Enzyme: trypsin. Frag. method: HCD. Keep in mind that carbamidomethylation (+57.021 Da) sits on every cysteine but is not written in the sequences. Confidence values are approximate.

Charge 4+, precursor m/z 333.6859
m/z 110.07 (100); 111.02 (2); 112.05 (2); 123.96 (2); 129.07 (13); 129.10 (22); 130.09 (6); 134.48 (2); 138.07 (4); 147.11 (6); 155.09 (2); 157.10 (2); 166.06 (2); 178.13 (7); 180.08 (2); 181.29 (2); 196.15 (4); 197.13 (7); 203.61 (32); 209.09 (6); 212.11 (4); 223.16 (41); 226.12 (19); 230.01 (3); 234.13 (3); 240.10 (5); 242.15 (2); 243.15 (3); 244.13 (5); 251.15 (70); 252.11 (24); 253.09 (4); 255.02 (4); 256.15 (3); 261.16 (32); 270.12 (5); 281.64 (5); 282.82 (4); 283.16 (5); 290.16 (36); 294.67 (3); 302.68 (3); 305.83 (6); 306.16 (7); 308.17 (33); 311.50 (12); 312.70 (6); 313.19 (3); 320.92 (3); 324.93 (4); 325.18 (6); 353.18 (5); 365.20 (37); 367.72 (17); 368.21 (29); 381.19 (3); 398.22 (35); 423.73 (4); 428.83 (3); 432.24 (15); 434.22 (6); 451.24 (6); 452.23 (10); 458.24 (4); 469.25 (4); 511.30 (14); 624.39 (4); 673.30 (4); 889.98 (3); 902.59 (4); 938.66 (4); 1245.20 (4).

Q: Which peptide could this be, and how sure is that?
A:
1. HLGGSQQLLHNK | high

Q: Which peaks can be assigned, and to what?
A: 110.07 (imm H), 129.10 (y1-H2O), 130.09 (y1-NH3), 147.11 (y1), 223.16 (a2), 242.15 (internal QL), 243.15 (y2-H2O), 244.13 (y2-NH3), 251.15 (b2), 252.11 (internal HN), 256.15 (y4 2+), 261.16 (y2), 281.64 (b6-H2O 2+), 290.16 (b3-H2O), 308.17 (b3), 312.70 (y5 2+), 365.20 (b4), 368.21 (y6-NH3 2+), 381.19 (y3-NH3), 398.22 (y3), 432.24 (y7-NH3 2+), 434.22 (b5-H2O), 452.23 (b5), 511.30 (y4), 624.39 (y5)

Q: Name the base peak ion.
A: The ion imm H gives the peak at m/z 110.07; it corresponds to the immonium ion of histidine.

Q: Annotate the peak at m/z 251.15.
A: The annotation at m/z 251.15 is b2, which stands for the first 2 residues (HL), charge 1+.